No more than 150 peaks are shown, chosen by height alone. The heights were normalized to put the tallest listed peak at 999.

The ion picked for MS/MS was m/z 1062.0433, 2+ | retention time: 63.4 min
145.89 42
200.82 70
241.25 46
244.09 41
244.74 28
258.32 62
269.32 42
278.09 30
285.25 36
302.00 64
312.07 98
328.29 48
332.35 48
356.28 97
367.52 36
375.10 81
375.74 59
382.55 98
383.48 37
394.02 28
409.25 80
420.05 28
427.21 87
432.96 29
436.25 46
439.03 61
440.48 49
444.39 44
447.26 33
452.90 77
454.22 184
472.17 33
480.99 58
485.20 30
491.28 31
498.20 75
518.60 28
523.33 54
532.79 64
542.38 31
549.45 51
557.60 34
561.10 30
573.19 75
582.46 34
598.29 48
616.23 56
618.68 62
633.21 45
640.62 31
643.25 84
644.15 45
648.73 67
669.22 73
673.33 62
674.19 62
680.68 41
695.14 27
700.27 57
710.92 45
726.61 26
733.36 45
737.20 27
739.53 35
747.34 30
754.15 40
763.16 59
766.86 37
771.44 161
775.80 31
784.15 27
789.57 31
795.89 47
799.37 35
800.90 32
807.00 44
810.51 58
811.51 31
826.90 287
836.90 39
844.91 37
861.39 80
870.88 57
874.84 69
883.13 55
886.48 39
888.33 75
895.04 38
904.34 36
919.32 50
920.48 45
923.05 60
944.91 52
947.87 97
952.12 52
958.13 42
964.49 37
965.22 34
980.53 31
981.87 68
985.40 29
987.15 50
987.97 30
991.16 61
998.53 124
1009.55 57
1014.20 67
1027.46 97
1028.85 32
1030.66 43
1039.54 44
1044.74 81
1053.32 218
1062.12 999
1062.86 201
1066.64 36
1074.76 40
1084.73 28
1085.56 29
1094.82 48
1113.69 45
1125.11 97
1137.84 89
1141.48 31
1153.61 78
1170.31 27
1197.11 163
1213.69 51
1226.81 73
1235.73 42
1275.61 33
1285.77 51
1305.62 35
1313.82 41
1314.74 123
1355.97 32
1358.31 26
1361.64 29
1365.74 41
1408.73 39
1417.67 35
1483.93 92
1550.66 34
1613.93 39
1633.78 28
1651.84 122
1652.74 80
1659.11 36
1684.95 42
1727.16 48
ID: AASGGGAPAGLSLDQVKGFYEK, 99%
PTMs: none; Chemical formula: C94H147N25O31; Intensity explained: 19%; Backbone bonds with an ion: 9 of 21; Protein match: Acetyltransferase component of pyruvate dehydrogenase complex (Mchl_3017, B7KRB9); Protein's organism: Methylorubrum extorquens; Observed mass: 2122.072 Da
Interpreted peaks: 454.22 b7-H2O, 472.17 b7, 643.25 y5, 644.15 y5 iso1, 771.44 y6, 826.90 y15++, 947.87 y19++, 980.53 y8-H2O, 991.16 y20++, 998.53 y8, 1053.32 precursor-H2O++, 1113.69 y9, 1408.73 y12-H2O, 1483.93 y13, 1651.84 y15, 1652.74 y15 iso1, 1684.95 b19

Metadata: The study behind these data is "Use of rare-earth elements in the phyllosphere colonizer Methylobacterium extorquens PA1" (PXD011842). Sample from Methylorubrum extorquens PA1. Experimental condition: strain: PA1; material: bacterial cells; setting: in planta (Arabidopsis thaliana phyllosphere). The proteins underwent trypsin digestion. Measured on Orbitrap Fusion (HCD). Fragments were measured at unit resolution, so match them within 0.5 m/z.